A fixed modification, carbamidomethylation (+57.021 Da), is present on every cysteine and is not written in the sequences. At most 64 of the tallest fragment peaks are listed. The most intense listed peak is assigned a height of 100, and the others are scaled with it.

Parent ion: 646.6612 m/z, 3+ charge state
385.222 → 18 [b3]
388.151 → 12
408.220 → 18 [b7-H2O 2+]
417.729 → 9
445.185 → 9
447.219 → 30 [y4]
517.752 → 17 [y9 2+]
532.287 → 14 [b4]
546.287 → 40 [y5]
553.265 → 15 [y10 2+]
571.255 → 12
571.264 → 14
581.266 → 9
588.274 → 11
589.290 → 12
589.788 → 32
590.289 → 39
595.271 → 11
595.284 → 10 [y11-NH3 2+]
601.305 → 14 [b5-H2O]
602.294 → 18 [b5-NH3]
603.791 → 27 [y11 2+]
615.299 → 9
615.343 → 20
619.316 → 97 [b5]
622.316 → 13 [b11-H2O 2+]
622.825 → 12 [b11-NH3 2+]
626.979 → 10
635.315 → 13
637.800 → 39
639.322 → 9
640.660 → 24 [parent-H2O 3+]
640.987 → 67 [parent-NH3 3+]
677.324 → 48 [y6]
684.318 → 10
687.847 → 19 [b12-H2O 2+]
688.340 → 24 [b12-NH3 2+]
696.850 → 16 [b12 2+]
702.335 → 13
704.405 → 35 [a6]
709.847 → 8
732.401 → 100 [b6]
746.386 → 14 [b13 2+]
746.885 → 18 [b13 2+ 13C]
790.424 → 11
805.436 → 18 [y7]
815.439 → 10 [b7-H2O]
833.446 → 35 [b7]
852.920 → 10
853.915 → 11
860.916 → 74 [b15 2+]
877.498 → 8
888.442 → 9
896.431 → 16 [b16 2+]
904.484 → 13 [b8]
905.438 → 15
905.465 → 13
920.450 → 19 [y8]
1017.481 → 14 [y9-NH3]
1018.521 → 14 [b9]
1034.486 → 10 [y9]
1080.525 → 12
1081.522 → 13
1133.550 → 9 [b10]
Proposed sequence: RVEFSITANDKMVNDAK 99%
Error: -3.0 ppm | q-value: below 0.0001

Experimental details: Organism(s): Flavobacterium sp. F52. Experimental condition: strain: DSM2064 (UW101); material: whole cells; medium: minimal A medium with glucose. Cleaved with trypsin. What were the spectra measured on? Orbitrap Fusion.